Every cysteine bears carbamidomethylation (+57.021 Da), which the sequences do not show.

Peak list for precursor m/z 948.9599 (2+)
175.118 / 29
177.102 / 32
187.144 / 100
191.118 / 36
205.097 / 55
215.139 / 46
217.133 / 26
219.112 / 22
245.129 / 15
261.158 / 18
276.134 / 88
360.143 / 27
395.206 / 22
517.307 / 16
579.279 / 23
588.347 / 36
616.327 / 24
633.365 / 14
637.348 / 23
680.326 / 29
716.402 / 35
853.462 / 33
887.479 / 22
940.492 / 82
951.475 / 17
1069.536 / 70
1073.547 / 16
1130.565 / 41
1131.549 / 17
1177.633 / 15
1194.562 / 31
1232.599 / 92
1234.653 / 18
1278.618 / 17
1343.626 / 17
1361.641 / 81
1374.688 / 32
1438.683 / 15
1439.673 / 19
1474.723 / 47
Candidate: GFAFLEYESHQAASLAR
Est. probability: 90%
Other possibilities: none close
PTMs: none
Calculated monoisotopic mass: 1895.9166 Da
Matched intensity: 56%
Bonds covered: 12 of 16
Measured neutral mass: 1895.905 Da
Ions assigned: 1232.599 = y11; 276.134 = b3; 940.492 = y9; 1361.641 = y12; 1069.536 = y10; 205.097 = b2; 1474.723 = y13; 588.347 = y6; 191.118 = internal FA-CO; 716.402 = y7; 853.462 = y8; 177.102 = a2; 175.118 = y1; 219.112 = internal FA; 261.158 = internal FL; 1343.626 = y12-H2O; 517.307 = y5

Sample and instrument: The sample: organism: Dichocoenia stokesii; material: coral nubbin (tissue with skeleton). Peptides were generated by digestion with trypsin. These spectra were measured on Orbitrap Fusion Lumos.